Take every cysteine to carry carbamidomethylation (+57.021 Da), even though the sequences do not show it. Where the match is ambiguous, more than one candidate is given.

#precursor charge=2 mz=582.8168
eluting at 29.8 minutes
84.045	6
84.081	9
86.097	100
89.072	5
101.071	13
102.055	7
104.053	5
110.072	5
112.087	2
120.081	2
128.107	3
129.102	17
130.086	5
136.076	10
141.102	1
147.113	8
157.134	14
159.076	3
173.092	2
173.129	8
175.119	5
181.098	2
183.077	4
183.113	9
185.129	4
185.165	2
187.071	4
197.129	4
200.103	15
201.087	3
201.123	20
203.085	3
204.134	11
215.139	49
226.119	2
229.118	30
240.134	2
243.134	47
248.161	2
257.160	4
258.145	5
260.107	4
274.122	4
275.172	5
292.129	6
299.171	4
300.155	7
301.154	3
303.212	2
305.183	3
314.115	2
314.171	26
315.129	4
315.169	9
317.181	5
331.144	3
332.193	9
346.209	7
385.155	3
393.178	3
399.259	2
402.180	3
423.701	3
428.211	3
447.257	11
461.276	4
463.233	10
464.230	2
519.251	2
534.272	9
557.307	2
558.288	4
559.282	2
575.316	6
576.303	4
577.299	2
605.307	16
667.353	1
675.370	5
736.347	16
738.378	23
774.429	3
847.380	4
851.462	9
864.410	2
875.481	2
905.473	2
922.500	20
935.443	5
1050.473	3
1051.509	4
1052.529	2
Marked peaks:
ion	m/z
imm. E-H2O	84.045
imm. K-NH3	84.081
imm. L/I	86.097
imm. Q	101.071
imm. E	102.055
y1-H2O	129.102
y1-NH3	130.086
imm. Y	136.076
y1	147.113
internal AI-CO	157.134
internal TA	173.092
internal EA-H2O	183.077
internal AI	185.129
internal AQ	200.103
internal EA	201.087
a2	215.139
b2	243.134
y2-H2O	257.160
y2-NH3	258.145
y2	275.172
internal YQ	292.129
b3	314.171
y3	346.209
internal YQT	393.178
y4	447.257
y5-H2O	557.307
y5-NH3	558.288
y5	575.316
y6	738.378
y7	851.462
y8-NH3	905.473
y8	922.500
Peptide matches:
1. LEAIYQTAQK (0.99)
Modified residues: none | Theoretical neutral mass: 1163.6186 Da | Precursor error: +0.4 ppm | Explained intensity: 60% | Backbone bonds with an ion: 8 of 9 | Organism: Myxococcus xanthus | Measured neutral mass: 1163.619 Da | Order not shown by the fragments: L1-E2

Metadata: The origin of the sample is Myxococcus xanthus DK 1622. The sample: strain: DK1622 derivative. Proteolysis: trypsin. For these measurements the instrument was Q Exactive.